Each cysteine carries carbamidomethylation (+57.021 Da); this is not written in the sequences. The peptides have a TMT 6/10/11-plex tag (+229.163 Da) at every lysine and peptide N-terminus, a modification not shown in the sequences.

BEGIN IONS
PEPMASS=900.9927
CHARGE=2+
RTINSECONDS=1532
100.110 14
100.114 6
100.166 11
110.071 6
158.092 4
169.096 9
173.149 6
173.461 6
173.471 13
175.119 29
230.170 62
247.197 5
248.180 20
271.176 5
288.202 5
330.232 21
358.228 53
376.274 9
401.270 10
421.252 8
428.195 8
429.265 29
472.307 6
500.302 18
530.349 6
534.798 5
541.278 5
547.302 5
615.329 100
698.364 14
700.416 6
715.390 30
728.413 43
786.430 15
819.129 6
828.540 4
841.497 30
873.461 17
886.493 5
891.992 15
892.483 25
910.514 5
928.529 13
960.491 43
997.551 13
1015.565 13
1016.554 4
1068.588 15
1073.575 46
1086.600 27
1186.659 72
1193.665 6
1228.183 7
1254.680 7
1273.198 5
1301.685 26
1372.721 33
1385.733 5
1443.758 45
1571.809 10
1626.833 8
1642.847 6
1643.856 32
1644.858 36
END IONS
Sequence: QAADILSSAPAMQIR (prob. 99%)
Modifications: only the fixed ones
Formula: C74[13C]4H134N21[15N]O24S
Precursor error: -3.2 ppm
Backbone bonds with an ion: 13 of 14
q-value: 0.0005
Protein: Prohibitin-like protein (CTHT_0006590, G0RYG3)
Residues: 266-280
Organism: Chaetomium thermophilum
Measured neutral mass: 1799.971 Da
Order not shown by the fragments: P10-A11
Assigned peaks: 158.092 = y1-NH3; 169.096 = internal AP; 175.119 = y1; 230.170 = tag ion; 271.176 = y2-NH3; 288.202 = y2; 330.232 = a1; 358.228 = b1; 401.270 = a2; 428.195 = internal PAMQ; 429.265 = b2; 472.307 = a3; 500.302 = b3; 541.278 = internal PAMQI; 547.302 = y4; 615.329 = b4; 698.364 = y6-NH3; 700.416 = a5; 715.390 = y6; 728.413 = b5; 786.430 = y7; 841.497 = b6; 873.461 = y8; 891.992 = parent-H2O 2+; 892.483 = parent-NH3 2+; 910.514 = b7-H2O; 928.529 = b7; 960.491 = y9; 997.551 = b8-H2O; 1015.565 = b8; 1068.588 = b9-H2O; 1073.575 = y10; 1086.600 = b9; 1186.659 = y11; 1254.680 = b11; 1301.685 = y12; 1372.721 = y13; 1385.733 = b12; 1443.758 = y14

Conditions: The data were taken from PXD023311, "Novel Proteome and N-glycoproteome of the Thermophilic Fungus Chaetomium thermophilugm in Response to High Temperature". The sample material stems from Thermochaetoides thermophila. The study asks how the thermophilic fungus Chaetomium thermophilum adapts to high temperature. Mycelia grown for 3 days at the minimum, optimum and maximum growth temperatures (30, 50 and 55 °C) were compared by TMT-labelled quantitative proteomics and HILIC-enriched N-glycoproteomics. Experimental condition: strain: CGMCC 3.17990; material: mycelium; medium: CCM medium; time: 3 days growth; temperature: 30, 50 and 55 °C mixed in one TMT set; fraction: 16. Digested with trypsin. Instrument = Q Exactive Plus; fragmentation = HCD.